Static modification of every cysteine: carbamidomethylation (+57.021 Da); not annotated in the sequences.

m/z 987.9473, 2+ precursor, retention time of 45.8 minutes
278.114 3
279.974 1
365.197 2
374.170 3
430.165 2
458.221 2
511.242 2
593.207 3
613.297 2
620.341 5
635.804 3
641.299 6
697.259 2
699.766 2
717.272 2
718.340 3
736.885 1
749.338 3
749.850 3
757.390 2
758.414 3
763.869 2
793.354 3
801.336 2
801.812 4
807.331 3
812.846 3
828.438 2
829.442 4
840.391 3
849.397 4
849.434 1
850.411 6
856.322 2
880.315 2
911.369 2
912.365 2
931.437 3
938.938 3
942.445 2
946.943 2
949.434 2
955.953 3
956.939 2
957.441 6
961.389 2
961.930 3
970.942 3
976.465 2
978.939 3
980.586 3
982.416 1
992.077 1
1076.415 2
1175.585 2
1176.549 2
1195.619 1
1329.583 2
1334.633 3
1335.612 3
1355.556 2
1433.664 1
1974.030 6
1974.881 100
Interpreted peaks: 620.341 (y_5+), 828.438 (y_7+), 749.338 (y_12++), 849.397 (y_14++), 278.114 (b_2+), 641.299 (b_5+), 801.336 (b_6+), 1355.556 (b_11+), 801.812 (b_13++), 1433.664 (y_12-CH4SO+), 840.391 (y_14-H2O++), 374.170 (b_3-NH3+), 911.369 (b_7-H2O+), 912.365 (b_7-NH3+), 982.416 (b_8-H2O+), 613.297 (a_5+), 955.953 (p-CH4SO++), 978.939 (p-H2O++), 1974.881 (p+)
Candidate sequences:
- NYLSYCQAM[+15.9949]AHSCLIK, 99%
PTMs: oxidation on M9
Chemical formula: C84H131N23O26S3
Precursor error: +0.1 ppm
Intensity explained: 57%
Bond coverage: 7 of 15
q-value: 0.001
Source protein: trypsin (cfi, A0A8D0DBK5)
Observed mass: 1973.880 Da

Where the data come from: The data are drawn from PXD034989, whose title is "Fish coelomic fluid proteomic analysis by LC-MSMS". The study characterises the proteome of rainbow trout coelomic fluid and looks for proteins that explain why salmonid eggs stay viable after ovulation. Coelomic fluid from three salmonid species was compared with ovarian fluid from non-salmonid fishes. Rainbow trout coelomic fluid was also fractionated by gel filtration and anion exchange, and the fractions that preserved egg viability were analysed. Digestion of the proteins employed trypsin. Mass spectrometer: timsTOF Pro.